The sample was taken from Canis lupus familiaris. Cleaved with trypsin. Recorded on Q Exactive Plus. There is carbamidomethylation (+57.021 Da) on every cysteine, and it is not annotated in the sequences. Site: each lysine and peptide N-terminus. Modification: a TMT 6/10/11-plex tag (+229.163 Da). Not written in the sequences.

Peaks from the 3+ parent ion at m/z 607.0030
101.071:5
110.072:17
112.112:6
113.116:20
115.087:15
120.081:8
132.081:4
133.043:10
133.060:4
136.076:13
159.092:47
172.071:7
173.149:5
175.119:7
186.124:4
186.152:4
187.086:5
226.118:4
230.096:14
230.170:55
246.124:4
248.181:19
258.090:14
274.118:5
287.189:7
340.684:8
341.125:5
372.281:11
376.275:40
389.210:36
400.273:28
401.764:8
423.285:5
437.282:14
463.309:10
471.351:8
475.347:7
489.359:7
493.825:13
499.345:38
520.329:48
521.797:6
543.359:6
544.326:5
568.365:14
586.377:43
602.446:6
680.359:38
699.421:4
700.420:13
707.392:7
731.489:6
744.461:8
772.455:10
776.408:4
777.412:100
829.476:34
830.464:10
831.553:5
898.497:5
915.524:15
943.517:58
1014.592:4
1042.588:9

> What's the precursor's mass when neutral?
By the relation M = (m/z − 1.00728) × 3, M is 1817.987 Da.

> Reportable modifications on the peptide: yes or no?
None.

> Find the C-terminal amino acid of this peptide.
Lysine, written K.

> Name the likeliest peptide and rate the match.
GLVSWGNVPCGSK, secure, 99%

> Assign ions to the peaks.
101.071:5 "?"
110.072:17 "?"
112.112:6 "?"
113.116:20 "?"
115.087:15 "?"
120.081:8 "?"
132.081:4 "?"
133.043:10 "immonium C(cam)"
133.060:4 "?"
136.076:13 "?"
159.092:47 "immonium W"
172.071:7 "int. GN"
173.149:5 "?"
175.119:7 "?"
186.124:4 "?"
186.152:4 "?"
187.086:5 "?"
226.118:4 "?"
230.096:14 "int. PC-CO"
230.170:55 "intact tag"
246.124:4 "int. SW-CO"
248.181:19 "?"
258.090:14 "int. PC"
274.118:5 "int. SW"
287.189:7 "b(1)"
340.684:8 "y(4) 2+"
341.125:5 "?"
372.281:11 "a(2)"
376.275:40 "y(1)"
389.210:36 "y(5) 2+"
400.273:28 "b(2)"
401.764:8 "?"
423.285:5 "?"
437.282:14 "?"
463.309:10 "y(2)"
471.351:8 "a(3)"
475.347:7 "?"
489.359:7 "?"
493.825:13 "?"
499.345:38 "b(3)"
520.329:48 "y(3)"
521.797:6 "?"
543.359:6 "?"
544.326:5 "?"
568.365:14 "b(4)-H2O"
586.377:43 "b(4)"
602.446:6 "?"
680.359:38 "y(4)"
699.421:4 "?"
700.420:13 "?"
707.392:7 "?"
731.489:6 "?"
744.461:8 "a(5)"
772.455:10 "b(5)"
776.408:4 "?"
777.412:100 "y(5)"
829.476:34 "b(6)"
830.464:10 "?"
831.553:5 "?"
898.497:5 "?"
915.524:15 "a(7)"
943.517:58 "b(7)"
1014.592:4 "a(8)"
1042.588:9 "b(8)"

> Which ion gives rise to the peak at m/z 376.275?
At m/z 376.275: y(1), corresponding to the last residue (K), charge 1+.

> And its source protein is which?
Kallikrein related peptidase 5 (KLK6, A0A8C0S6U4), residues 266 to 278 (other genes whose proteins hold it: 1).

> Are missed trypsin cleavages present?
Missed sites: 0.